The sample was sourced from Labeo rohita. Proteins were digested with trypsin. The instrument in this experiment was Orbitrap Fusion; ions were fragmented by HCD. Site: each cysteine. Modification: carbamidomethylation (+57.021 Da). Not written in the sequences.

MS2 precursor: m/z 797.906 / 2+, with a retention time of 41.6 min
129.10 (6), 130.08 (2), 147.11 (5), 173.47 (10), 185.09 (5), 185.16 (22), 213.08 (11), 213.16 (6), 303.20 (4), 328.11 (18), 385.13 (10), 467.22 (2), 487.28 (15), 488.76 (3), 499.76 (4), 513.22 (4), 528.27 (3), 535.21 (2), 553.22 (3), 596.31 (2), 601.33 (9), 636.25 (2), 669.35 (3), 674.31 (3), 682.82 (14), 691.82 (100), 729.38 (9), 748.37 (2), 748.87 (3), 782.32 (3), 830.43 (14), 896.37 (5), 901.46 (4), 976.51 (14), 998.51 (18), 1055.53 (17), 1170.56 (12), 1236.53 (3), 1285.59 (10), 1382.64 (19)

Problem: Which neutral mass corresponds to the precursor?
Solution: Using (m/z − 1.00728) × 2, the mass is 1593.797 Da.

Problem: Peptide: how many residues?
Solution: A total of 16 residues.

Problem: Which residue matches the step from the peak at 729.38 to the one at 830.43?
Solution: The match is threonine (T): gap 101.05, residue mass 101.05.

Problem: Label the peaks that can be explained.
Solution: 147.11: y1 +K, 303.20: y3 +GV, 487.28: y5 +PS, 601.33: y6 +N, 729.38: y7 +Q, 830.43: y8 +T, 901.46: y9 +A, 998.51: y10 +P, 499.76: y10²⁺, 1055.53: y11 +G, 528.27: y11²⁺, 1170.56: y12 +D, 1285.59: y13 +D, 1382.64: y14 +P, 691.82: y14²⁺, 748.37: y15²⁺ +I, 213.16: b2 +VI, 129.10: y1-H2O, 130.08: y1-NH3, 682.82: y14-H2O²⁺, 185.16: a2, 185.09: int. PS, 213.08: int. PD, 328.11: int. PDD, 385.13: int. PDDG, 553.22: int. PDDGPA, 748.87: y15²⁺ M+1

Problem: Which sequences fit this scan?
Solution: VIPDDGPATQNPSGVK (prob. 99%)

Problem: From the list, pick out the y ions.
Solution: y1, y3, y5, y6, y7, y8, y9, y10, y11, y12, y13, y14 and y15.